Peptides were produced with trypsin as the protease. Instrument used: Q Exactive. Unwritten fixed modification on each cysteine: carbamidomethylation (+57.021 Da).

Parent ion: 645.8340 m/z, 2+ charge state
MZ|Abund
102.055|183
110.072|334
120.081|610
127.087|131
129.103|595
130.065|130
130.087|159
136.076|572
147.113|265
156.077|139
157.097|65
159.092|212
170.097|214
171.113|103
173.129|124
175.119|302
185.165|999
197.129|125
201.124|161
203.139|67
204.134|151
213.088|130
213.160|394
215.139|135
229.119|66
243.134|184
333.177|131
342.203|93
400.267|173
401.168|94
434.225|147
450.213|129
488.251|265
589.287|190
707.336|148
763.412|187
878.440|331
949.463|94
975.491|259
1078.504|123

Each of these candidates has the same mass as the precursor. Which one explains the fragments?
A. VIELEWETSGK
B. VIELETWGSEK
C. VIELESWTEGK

Option C, VIELESWTEGK. b and y ions matched to peaks: 7 for A, 6 for B and 9 for C.

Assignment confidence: 0.99
Annotation:
mz,ion
185.165,a2
129.103,y1-H2O
213.160,b2
147.113,y1
159.092,immonium W
102.055,immonium E
130.087,y1-NH3
204.134,y2
707.336,y6
434.225,y4
333.177,y3
1078.504,y9
949.463,y8
342.203,b3